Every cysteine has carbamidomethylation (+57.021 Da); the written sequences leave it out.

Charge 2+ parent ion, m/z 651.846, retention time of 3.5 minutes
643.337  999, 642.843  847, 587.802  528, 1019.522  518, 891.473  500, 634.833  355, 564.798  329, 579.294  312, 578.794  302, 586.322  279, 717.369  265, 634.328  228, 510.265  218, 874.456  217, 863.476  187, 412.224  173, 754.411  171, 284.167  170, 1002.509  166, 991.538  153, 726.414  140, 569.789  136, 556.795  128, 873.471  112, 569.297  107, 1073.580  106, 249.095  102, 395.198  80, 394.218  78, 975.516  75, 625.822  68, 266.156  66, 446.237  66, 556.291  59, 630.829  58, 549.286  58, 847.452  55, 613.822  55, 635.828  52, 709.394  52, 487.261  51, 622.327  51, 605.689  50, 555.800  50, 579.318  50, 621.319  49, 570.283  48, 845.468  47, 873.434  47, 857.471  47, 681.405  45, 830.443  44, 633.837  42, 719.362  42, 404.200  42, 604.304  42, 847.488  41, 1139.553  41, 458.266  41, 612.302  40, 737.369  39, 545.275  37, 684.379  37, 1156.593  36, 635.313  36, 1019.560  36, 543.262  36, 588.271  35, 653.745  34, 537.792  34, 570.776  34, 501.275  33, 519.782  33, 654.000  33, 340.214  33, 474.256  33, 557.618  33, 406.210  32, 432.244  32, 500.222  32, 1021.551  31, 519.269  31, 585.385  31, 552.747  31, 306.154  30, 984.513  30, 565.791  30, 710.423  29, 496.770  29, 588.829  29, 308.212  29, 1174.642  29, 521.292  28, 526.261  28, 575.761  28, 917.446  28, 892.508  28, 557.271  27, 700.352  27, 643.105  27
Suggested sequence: QTSLRPAHQHK, confident, 99%
Formula: C55H91N21O16; Monoisotopic mass: 1301.6953 Da; Matched intensity: 57%; Bonds covered: 7 of 10; Peptide ends: one end was not made by the enzyme
Explained peaks:
643.337: p-NH3²⁺
642.843: p-H2O²⁺
1019.522: b(9)
891.473: b(8)
579.294: b(10)²⁺+i
578.794: b(10)²⁺
586.322: b(5)
717.369: y(6)
510.265: b(9)²⁺
863.476: a(8)
412.224: y(3)
754.411: b(7)
284.167: y(2)
1002.509: b(9)-NH3
726.414: a(7)
569.789: b(10)-H2O²⁺
873.471: y(7)
569.297: b(5)-NH3
1073.580: y(9)
395.198: y(3)-NH3
266.156: y(2)-H2O
446.237: b(8)²⁺
549.286: y(4)
570.283: b(10)-NH3²⁺
1139.553: b(10)-NH3
458.266: int TSLR
1156.593: b(10)
306.154: int PAH

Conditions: The proteins had been digested by trypsin. MS instrument: timsTOF Pro.